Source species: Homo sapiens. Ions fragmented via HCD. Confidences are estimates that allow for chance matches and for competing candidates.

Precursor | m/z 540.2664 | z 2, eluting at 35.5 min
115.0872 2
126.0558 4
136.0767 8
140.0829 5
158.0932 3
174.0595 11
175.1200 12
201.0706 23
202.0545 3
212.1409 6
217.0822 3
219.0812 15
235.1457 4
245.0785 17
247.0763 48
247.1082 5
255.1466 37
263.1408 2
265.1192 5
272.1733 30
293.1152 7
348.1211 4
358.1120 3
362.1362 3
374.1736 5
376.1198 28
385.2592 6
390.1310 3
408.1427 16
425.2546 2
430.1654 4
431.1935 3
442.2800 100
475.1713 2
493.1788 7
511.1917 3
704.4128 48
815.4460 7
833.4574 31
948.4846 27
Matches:
1) MDEYVGLPR (confident)
Modified residues: none
Molecular formula: C47H74N12O15S
Monoisotopic mass: 1078.5117 Da
Precursor mass error: +6.0 ppm
Share of listed intensity explained: 84%
Residues the ladder does not order: Y4-V5
Labelled peaks:
136.0767  imm Y
158.0932  y1-NH3+
175.1200  y1+
217.0822  internal-DE-CO
219.0812  a2+
235.1457  internal-YV-CO
245.0785  internal-DE
247.0763  b2+
255.1466  y2-NH3+
263.1408  internal-YV
265.1192  internal-EY-CO
272.1733  y2+
293.1152  internal-EY
348.1211  a3+
358.1120  b3-H2O+
376.1198  b3+
385.2592  y3+
390.1310  internal-DEY-H2O
408.1427  internal-DEY
425.2546  y4-NH3+
442.2800  y4+
704.4128  y6+
815.4460  y7-H2O+
833.4574  y7+
948.4846  y8+